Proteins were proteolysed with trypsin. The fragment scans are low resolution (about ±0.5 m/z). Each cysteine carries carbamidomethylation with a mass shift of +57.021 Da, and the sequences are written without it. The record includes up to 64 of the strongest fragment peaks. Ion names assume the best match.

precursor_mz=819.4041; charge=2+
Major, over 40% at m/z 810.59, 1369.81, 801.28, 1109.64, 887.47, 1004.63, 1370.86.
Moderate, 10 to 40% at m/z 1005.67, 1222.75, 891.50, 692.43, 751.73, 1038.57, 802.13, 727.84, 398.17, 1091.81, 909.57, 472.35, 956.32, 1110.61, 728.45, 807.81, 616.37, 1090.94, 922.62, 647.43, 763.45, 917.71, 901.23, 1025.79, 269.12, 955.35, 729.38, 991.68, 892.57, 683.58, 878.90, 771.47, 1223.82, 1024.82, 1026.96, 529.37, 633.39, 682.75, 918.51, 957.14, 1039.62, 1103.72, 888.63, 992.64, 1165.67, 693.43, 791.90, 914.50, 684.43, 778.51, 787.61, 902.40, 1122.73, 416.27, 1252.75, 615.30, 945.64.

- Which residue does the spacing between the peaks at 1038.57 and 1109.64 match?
  The separation is 71.07, consistent with alanine (A) at residue mass 71.04.

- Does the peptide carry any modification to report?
  Negative.

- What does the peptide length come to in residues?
  It contains 14 residues.

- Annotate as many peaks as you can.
  - y6, 647.43
- y8, 909.57
- y9, 1038.57
- y10, 1109.64
- y11, 1222.75
- y12, 1369.81
- b2, 269.12
- b3, 416.27
- b4, 529.37
- b6, 729.38
- b8, 991.68
- b10, 1165.67
- b3-H2O, 398.17
- b8 iso1, 992.64
- y9 iso1, 1039.62
- y10 iso1, 1110.61
- y11 iso1, 1223.82
- y12 iso1, 1370.86

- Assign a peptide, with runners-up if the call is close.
  HMFIAEVYSSIANR (0.99)

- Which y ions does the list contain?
  y6, y8, y9, y10, y11 and y12.